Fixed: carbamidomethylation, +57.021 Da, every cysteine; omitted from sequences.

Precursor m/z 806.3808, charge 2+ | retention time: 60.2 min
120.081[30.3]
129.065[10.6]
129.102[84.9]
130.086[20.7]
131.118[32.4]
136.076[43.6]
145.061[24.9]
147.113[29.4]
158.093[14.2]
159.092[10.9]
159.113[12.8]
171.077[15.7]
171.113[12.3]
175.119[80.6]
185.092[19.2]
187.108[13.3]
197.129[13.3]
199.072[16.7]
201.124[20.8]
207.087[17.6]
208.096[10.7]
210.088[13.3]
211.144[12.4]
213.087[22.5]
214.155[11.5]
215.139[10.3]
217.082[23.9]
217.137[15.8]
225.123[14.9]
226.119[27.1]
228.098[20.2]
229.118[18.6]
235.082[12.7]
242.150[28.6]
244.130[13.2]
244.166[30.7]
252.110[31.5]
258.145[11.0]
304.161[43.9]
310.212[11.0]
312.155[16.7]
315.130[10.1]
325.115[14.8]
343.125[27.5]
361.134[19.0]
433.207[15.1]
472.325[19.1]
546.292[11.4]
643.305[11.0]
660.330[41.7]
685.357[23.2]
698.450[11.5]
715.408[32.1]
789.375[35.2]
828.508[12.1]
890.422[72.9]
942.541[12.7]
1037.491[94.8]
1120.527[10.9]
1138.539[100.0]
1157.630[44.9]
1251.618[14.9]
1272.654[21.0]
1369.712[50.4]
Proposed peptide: GSTDLTFTENIEER 0.99
Mods: none
Elemental formula: C67H106N18O28
Theoretical neutral mass: 1610.7424 Da
Mass error: +2.9 ppm
Share of listed intensity explained: 47%
Cleavages seen: 11 of 13
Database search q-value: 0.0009
Protein match: Transketolase (tkt, Q73N48)
Residues: 192-205
Neutral mass: 1610.747 Da
Termini: one end was not made by the enzyme
Residues the ladder does not order: G1-S2, T3-D4
Peak assignments:
1138.539  y9+
1037.491  y8+
175.119  y1+
890.422  y7+
304.161  y2+
660.330  y5+
789.375  y6+
120.081  Imm-F
343.125  b4-H2O+
145.061  b2+
217.082  int(TD)
201.124  int(DL-CO)
228.098  b3-H2O+
361.134  b4+
229.118  int(DL)
199.072  int(TD-H2O)
433.207  y3+
1251.618  y10+
158.093  y1-NH3+
197.129  int(LT-H2O)
546.292  y4+
643.305  y5-NH3+
1120.527  y9-H2O+
215.139  int(LT)

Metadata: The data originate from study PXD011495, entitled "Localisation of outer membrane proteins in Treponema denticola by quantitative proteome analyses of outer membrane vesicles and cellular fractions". Organism: Treponema denticola ATCC 35405. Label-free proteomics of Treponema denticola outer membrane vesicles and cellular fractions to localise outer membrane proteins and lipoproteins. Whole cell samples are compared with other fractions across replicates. Recorded for this sample: strain: ATCC 35405. The enzyme used for digestion was trypsin. Measured on Q Exactive (HCD).